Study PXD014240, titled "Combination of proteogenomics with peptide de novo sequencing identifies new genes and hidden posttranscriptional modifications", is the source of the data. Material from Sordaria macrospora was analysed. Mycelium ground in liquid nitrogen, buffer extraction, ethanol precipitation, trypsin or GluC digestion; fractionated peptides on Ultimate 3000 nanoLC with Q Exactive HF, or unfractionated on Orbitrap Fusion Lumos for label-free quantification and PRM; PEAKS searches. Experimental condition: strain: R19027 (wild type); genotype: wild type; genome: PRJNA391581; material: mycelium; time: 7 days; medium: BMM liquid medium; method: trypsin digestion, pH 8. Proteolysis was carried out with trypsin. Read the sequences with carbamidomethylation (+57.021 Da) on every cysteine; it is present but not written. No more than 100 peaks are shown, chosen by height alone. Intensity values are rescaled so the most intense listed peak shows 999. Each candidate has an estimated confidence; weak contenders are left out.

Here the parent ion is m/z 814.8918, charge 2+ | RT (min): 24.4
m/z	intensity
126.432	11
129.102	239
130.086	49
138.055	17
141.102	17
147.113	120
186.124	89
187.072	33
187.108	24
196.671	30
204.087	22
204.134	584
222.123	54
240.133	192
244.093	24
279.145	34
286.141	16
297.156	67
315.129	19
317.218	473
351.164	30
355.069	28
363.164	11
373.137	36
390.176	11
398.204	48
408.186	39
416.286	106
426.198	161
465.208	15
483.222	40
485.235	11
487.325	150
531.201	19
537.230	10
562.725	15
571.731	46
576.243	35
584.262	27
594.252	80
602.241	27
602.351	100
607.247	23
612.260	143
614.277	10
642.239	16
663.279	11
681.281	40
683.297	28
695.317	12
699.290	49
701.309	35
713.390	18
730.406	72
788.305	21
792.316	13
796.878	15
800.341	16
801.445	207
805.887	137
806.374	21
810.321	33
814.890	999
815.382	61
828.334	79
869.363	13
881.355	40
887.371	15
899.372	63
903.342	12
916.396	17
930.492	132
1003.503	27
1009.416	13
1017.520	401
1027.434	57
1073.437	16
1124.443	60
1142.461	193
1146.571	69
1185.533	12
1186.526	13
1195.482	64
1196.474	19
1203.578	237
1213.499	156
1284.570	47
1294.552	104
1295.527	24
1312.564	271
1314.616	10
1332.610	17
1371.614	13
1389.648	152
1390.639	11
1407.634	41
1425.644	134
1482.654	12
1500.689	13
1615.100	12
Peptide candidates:
  [Gln->pyro-Glu]-QKGEGESEAQDAVIGK, probability 99%
Mods: cyclisation to pyroglutamate on the N-terminus
Elemental formula: C67H109N19O28
Theoretical neutral mass: 1627.7689 Da
Precursor mass error: +0.1 ppm
Bond coverage: 14 of 15
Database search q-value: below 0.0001
Source protein: Uncharacterized protein (SMACR_02412, A0A8S8ZGS2)
Location: 170-185
Assigned peaks: precursor²⁺ at 814.890, y2 at 204.134, y3 at 317.218, y10 at 1017.520, b13 at 1312.564, y1-H2O at 129.102, y12 at 1203.578, y8 at 801.445, b11 at 1142.461, b2 at 240.133, b4 at 426.198, b12 at 1213.499, y14 at 1389.648, y5 at 487.325, b6 at 612.260, precursor-H2O²⁺ at 805.887, b14 at 1425.644, y9 at 930.492, y1 at 147.113, y4 at 416.286, b13-H2O at 1294.552, y6 at 602.351, y2-H2O at 186.124, b6-H2O at 594.252, b8 at 828.334, y7 at 730.406, y11 at 1146.571, b3 at 297.156, b12-H2O at 1195.482, b9 at 899.372, b11-H2O at 1124.443, b10 at 1027.434, b2-H2O at 222.123, y1-NH3 at 130.086, b7 at 699.290, a4 at 398.204, a13 at 1284.570, b11²⁺ at 571.731, b14-H2O at 1407.634, b9-H2O at 881.355, b5 at 483.222, b7-H2O at 681.281, b4-H2O at 408.186, int. GEGE at 373.137, b3-H2O at 279.145, b8-H2O at 810.321, int. GE at 187.072, b13-NH3 at 1295.527, y2-NH3 at 187.108, int. QD at 244.093, b12²⁺ at 607.247, precursor-NH3²⁺ at 806.374, int. AQD at 315.129, y7-NH3 at 713.390, y13 at 1332.610, int. DAV at 286.141, a8 at 800.341, b11-H2O²⁺ at 562.725, b5-H2O at 465.208, b10-H2O at 1009.416, b15 at 1482.654, y13-H2O at 1314.616